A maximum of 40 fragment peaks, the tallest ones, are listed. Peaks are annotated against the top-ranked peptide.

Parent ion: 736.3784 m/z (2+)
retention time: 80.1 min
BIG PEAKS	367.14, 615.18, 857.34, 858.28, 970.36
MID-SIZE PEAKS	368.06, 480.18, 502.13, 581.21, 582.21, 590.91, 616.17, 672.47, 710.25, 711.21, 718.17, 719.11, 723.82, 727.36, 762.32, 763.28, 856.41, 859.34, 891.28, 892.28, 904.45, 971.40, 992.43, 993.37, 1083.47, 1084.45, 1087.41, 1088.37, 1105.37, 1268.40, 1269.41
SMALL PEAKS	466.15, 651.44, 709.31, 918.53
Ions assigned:
y(3)	367.14
y(4)	480.18
y(5)	581.21
y(6)	710.25
y(7)	857.34
y(8)	970.36
y(9)	1083.47
y(11)++	672.47
b(5)	502.13
b(6)	615.18
b(7)	762.32
b(8)	891.28
b(9)	992.43
b(10)	1105.37
b(11)	1268.40
b(10)-H2O	1087.41
precursor-H2O++	727.36
y(3) M+1	368.06
y(5) M+1	582.21
b(6) M+1	616.17
b(7) M+1	763.28
y(7) M+1	858.28
b(8) M+1	892.28
y(8) M+1	971.40
b(11) M+1	1269.41
Match: AGMELLFQ[+0.9840]TIYGK
Assignment confidence: 98%
Lower-ranked matches: none
Explained intensity: 77% | Backbone bonds with an ion: 9 of 12 | Stretches of unproven order: A1-G2, M3-E4, G12-K13

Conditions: Cleavage enzyme: trypsin. Precursor fragmentation: CID. Fragment masses are of low resolution, good to about 0.5 m/z.